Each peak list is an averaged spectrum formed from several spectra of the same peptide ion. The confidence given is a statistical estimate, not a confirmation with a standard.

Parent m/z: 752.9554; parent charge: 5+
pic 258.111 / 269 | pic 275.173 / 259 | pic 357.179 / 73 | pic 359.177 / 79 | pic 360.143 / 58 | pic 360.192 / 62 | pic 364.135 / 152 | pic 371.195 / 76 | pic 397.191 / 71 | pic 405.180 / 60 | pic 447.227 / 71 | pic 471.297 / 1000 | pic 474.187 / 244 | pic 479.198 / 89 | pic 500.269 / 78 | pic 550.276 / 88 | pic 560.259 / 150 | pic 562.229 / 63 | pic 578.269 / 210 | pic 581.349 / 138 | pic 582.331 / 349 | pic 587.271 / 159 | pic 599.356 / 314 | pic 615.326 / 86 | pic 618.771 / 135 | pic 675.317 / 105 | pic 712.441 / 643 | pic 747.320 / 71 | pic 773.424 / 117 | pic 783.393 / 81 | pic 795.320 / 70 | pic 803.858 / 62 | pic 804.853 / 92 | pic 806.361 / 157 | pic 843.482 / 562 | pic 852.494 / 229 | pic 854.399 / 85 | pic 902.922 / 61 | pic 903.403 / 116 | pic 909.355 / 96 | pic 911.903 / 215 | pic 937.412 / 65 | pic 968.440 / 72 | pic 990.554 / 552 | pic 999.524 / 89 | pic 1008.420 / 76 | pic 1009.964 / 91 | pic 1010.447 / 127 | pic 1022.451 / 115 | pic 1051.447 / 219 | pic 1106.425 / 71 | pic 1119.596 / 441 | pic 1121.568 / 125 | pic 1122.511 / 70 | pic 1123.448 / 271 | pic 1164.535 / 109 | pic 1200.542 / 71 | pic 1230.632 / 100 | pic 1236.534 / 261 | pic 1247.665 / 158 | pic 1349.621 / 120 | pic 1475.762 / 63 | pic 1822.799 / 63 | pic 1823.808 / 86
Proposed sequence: YSMPVPMMNIIN(deam)GGEHADNNVDIQEFMIQPVGAK, 65% or YSMPVPMMNIINGGEHADN(deam)NVDIQEFMIQPVGAK, 15% or YSMPVPMMNIINGGEHADNN(deam)VDIQEFMIQPVGAK, 10%
Annotation, assuming the first: 258.111 = internal-QE | 275.173 = y3 | 357.179 = internal-DIQ | 359.177 = internal-MNI | 360.143 = internal-PMM | 364.135 = b3-H2O | 371.195 = internal-IQE | 405.180 = internal-QEF | 471.297 = y5 | 474.187 = internal-PMMN | 479.198 = b4 | 550.276 = a5 | 560.259 = b5-H2O | 578.269 = b5 | 582.331 = y6-NH3 | 587.271 = internal-PMMNI | 599.356 = y6 | 615.326 = y11-H2O²⁺ | 675.317 = b6 | 712.441 = y7 | 806.361 = b7 | 843.482 = y8 | 937.412 = b8 | 990.554 = y9 | 1051.447 = b9 | 1119.596 = y10 | 1164.535 = b10 | 1230.632 = y11-NH3 | 1247.665 = y11 | 1475.762 = y13

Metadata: Source organism: Escherichia coli. The spectra were recorded with HCD fragmentation.